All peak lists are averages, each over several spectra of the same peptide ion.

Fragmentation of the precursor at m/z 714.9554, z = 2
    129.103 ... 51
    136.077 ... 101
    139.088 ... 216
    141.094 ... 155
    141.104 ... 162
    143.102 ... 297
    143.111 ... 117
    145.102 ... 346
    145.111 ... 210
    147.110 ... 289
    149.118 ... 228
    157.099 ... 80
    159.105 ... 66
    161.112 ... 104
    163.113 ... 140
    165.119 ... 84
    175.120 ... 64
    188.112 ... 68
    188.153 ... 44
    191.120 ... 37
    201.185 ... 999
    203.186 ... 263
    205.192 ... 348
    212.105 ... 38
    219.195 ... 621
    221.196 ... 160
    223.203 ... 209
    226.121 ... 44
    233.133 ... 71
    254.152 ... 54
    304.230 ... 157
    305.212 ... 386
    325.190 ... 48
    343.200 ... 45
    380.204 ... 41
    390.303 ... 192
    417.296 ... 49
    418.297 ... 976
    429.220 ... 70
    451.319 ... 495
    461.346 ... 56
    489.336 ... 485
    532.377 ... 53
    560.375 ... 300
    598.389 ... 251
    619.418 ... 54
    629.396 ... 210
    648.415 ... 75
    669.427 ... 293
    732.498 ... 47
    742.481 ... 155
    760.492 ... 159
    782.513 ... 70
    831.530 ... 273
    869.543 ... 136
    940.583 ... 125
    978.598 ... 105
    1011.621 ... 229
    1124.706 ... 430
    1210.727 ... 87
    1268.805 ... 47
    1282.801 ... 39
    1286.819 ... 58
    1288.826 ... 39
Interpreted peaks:
  451.319 y1
  598.389 y2
  669.427 y3
  782.513 y4
  869.543 y5
  940.583 y6
  1011.621 y7
  418.297 b1
  489.336 b2
  560.375 b3
  760.492 b5
  831.530 b6
  978.598 b7
  629.396 b4-H2O
  742.481 b5-H2O
  390.303 a1
  461.346 a2
  532.377 a3
  732.498 a5
  343.200 int AASI
  305.212 tag ion
Plausible peptides: {"[iTRAQ8plex]-LAASIAFK[iTRAQ8plex]": "very strong"}
PTMs: an iTRAQ 8-plex tag on the N-terminus and an iTRAQ 8-plex tag on K8 | Source protein: Elongation factor G (fusA, P0A6M8) | Protein positions: 595-602 | Organism: Escherichia coli

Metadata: Sample origin: Escherichia coli. Fragmentation used: HCD.